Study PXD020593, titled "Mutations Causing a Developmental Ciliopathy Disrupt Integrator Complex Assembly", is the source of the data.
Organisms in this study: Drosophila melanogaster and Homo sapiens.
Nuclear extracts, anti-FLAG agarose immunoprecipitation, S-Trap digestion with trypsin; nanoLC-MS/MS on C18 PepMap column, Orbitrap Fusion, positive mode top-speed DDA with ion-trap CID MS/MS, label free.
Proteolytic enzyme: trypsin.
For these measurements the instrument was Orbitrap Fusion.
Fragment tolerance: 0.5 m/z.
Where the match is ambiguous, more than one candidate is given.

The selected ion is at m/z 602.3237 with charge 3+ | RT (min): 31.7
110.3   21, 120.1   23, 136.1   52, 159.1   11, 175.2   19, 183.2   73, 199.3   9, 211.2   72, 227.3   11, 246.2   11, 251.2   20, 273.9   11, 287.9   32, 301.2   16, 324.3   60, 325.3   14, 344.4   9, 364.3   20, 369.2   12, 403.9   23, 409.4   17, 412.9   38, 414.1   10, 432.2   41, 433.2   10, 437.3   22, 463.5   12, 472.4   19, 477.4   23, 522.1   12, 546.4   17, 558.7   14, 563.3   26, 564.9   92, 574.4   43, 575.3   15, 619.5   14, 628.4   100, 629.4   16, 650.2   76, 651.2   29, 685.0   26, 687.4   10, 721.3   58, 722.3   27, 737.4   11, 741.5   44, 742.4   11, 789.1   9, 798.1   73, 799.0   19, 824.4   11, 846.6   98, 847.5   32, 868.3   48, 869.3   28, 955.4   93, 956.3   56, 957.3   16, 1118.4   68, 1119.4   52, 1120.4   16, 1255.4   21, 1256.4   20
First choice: IPLLIHYSFASMWAR
Estimated probability: 0.99
Lower-ranked matches: n/a
Modifications: none; Precursor mass error: -0.1 ppm; Intensity explained: 73%; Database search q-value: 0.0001; Measured neutral mass: 1803.949 Da
Explained peaks: 175.2 y1, 246.2 y2, 432.2 y3, 563.3 y4, 650.2 y5, 721.3 y6, 868.3 y7, 955.4 y8, 1118.4 y9, 1255.4 y10, 628.4 y10^2, 685.0 y11^2, 741.5 y12^2, 798.1 y13^2, 846.6 y14^2, 564.9 y14^3, 211.2 b2, 324.3 b3, 437.3 b4, 344.4 b6^2, 619.5 y10-H2O^2, 183.2 a2, 687.4 b6 or b12^2, 120.1 immonium F, 136.1 immonium Y, 159.1 immonium W, 433.2 y3 M+1, 651.2 y5 M+1, 722.3 y6 M+1, 869.3 y7 M+1, 956.3 y8 M+1, 1119.4 y9 M+1, 1256.4 y10 M+1